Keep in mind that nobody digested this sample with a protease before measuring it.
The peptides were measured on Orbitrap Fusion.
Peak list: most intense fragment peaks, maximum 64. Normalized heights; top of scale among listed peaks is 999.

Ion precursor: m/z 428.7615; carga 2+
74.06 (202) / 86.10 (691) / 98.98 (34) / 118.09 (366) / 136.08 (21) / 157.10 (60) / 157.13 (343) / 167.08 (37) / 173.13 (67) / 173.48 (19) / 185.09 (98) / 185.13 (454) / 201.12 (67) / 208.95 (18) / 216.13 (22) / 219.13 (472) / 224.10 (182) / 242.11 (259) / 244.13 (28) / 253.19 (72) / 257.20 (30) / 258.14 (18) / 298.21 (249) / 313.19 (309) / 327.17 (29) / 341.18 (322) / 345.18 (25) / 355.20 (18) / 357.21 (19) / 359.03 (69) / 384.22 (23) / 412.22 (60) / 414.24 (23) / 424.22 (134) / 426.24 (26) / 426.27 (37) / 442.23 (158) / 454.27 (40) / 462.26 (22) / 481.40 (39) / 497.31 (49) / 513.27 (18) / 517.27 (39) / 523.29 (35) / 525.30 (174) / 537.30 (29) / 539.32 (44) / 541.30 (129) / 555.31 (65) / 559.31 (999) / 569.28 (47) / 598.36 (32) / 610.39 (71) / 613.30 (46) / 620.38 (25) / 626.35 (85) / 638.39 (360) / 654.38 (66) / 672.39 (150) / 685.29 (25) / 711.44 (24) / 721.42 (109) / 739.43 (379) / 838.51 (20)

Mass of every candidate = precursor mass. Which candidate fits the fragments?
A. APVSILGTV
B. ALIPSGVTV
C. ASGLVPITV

ALIPSGVTV, candidate B. A count of matched b and y ions gives 5 for A, 10 for B and 5 for C.

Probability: 99%
Peak identities: 86.10 (immonium L/I), 118.09 (y1), 157.10 (internal GV), 157.13 (a2), 167.08 (internal PS-H2O), 185.09 (internal PS), 185.13 (b2), 201.12 (y2-H2O), 219.13 (y2), 224.10 (internal PSG-H2O), 242.11 (internal PSG), 244.13 (internal SGV), 258.14 (internal GVT), 298.21 (b3), 341.18 (internal PSGV), 345.18 (internal SGVT), 355.20 (internal IPSG), 357.21 (y4-H2O), 442.23 (internal PSGVT), 462.26 (y5), 539.32 (b6), 541.30 (y6-H2O), 559.31 (y6), 610.39 (a7), 620.38 (b7-H2O), 638.39 (b7), 654.38 (y7-H2O), 672.39 (y7), 711.44 (a8), 721.42 (b8-H2O), 739.43 (b8)